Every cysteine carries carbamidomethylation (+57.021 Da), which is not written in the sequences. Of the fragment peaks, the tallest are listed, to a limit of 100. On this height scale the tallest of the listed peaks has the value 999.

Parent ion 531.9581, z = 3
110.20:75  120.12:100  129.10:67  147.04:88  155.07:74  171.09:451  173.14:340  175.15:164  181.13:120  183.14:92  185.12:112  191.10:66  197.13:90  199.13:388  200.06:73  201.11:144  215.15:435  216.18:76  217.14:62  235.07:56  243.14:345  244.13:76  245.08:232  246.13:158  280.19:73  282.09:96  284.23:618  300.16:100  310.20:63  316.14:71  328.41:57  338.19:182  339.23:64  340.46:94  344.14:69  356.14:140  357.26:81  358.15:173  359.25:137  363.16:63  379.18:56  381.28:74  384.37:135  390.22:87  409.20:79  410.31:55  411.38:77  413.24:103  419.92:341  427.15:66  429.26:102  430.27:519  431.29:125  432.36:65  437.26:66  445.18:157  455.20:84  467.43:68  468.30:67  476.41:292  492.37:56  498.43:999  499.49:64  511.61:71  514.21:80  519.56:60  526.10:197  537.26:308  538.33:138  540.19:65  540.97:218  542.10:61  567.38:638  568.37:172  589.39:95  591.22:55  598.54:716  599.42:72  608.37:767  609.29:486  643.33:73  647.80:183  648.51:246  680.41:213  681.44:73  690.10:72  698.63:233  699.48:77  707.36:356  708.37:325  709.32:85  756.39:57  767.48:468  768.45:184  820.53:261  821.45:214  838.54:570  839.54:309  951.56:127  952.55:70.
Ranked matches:
  TPTVDEIASIHAIAR	99%
Modifications: none
Molecular formula: C69H116N20O23
Precursor error: +0.2 ppm
Explained intensity: 53%
Bond coverage: 13 of 14
Measured neutral mass: 1592.852 Da
Order not fixed by the main ion series: I13-A14
Interpreted peaks: y14+++ = 498.43, y11++ = 598.54, y5 = 567.38, y5++ = 284.23, y8 = 838.54, y4 = 430.27, y7 = 767.48, a2 = 171.09, b2 = 199.13, y8++ = 419.92, y8 iso1 = 839.54, y9++ = 476.41, y8-H2O = 820.53, y13++ = 698.63, y10++ = 540.97, y6 = 680.41, parent-H2O+++ = 526.10, y7 iso1 = 768.45, y12++ = 647.80, y5 iso1 = 568.37, y1 = 175.15, y3 = 359.25, y7++ = 384.37, y9 = 951.56, y4 iso1 = 431.29, b2-H2O = 181.13, y4-NH3 = 413.24, b3 = 300.16, b3-H2O = 282.09, y11-H2O++ = 589.39, b5 or b10++ = 514.21, Imm-H = 110.20, b4-H2O = 381.28, y6 iso1 = 681.44, b6 = 643.33, y9 iso1 = 952.55, b7 = 756.39

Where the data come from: The study covers Rhizobium sp. Leaf68 and Sphingomonas sp. Leaf257. Protein cleavage by trypsin. How were the spectra acquired? On Orbitrap Fusion, using HCD. Fragment tolerance: 0.5 m/z.